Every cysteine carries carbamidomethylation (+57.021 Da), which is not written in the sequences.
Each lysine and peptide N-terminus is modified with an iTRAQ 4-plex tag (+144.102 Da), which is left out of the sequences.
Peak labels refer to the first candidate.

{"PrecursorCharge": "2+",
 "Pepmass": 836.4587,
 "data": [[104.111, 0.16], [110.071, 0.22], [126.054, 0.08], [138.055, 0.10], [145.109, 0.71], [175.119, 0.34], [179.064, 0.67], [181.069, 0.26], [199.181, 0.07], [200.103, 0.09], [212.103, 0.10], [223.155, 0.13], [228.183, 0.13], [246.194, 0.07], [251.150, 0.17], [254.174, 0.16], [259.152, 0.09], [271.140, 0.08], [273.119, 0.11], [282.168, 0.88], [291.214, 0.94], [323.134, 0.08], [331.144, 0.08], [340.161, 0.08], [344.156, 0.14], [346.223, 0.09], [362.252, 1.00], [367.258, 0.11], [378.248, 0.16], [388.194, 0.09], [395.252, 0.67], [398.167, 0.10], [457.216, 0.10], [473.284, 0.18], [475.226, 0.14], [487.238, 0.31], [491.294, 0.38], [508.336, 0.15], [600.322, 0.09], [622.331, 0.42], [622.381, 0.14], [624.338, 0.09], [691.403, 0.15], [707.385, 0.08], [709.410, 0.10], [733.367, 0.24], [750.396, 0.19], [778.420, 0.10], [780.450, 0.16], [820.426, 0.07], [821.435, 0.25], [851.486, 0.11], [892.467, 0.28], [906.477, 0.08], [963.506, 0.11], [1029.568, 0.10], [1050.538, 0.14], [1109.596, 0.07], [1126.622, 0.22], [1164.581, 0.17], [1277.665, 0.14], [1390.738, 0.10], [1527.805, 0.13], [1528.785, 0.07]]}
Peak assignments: 291.21 = y1 +K, 362.25 = y2 +A, 491.29 = y3 +E, 622.33 = y4 +M, 750.40 = y5 +Q, 821.44 = y6 +A, 892.47 = y7 +A, 963.51 = y8 +A, 1050.54 = y9 +S, 1164.58 = y10 +N, 1277.67 = y11 +I, 1390.74 = y12 +I, 282.17 = b1 +H, 395.25 = b2 +I, 508.34 = b3 +I, 622.38 = b4 +N, 709.41 = b5 +S, 780.45 = b6 +A, 851.49 = b7 +A, 473.28 = y3-H2O, 733.37 = y5-NH3, 691.40 = b5-H2O, 254.17 = a1, 367.26 = a2, 200.10 = internal-AQ, 271.14 = internal-AAQ, 273.12 = internal-NSA, 331.14 = internal-AQM, 344.16 = internal-NSAA, 110.07 = immonium H, 145.11 = cleaved tag
Best hit: HIINSAAAQMEAK - firm, 99%
Chemical formula: C66[13C]6H122N20[15N]2O21S | Theoretical neutral mass: 1670.9018 Da | Explained intensity: 65% | Bonds covered: 12 of 12 | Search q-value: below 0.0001 | Neutral mass: 1670.903 Da

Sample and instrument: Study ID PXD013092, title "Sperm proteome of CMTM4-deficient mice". Source organism: Mus musculus. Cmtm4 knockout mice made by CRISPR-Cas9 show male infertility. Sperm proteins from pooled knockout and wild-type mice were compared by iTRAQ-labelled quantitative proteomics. Sample conditions: material: sperm; itraq mix: Cmtm4 knockout and wild type. Peptides were generated by digestion with trypsin. MS instrument: Q Exactive.